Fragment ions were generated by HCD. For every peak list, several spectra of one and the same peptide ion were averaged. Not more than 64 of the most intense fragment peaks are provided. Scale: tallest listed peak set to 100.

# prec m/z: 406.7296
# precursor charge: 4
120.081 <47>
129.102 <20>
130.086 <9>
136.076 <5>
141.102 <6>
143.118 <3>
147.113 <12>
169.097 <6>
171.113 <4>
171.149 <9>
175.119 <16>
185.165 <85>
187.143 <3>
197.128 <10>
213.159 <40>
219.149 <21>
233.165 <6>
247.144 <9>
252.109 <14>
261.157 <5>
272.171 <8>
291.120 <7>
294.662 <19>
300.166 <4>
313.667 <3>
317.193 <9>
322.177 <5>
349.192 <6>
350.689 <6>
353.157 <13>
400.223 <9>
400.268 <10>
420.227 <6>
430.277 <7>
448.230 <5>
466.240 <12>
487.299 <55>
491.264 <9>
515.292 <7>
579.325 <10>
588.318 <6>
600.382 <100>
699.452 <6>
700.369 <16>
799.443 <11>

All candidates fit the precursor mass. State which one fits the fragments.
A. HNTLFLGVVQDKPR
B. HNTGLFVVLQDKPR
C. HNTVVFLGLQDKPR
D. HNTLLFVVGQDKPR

D = HNTLLFVVGQDKPR. Match counts for b and y ions: 10 for A, 8 for B, 8 for C and 14 for D.

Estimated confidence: confident, 99%
Peak annotations: 120.081 [Imm-F], 175.119 [y1], 252.109 [b2], 272.171 [y2], 313.667 [y5-NH3++], 322.177 [y5++], 349.192 [y9+++], 350.689 [y6++], 353.157 [b3], 400.223 [y7++], 400.268 [y3], 448.230 [b4-H2O], 466.240 [b4], 515.292 [y4], 579.325 [b5], 700.369 [y6], 799.443 [y7]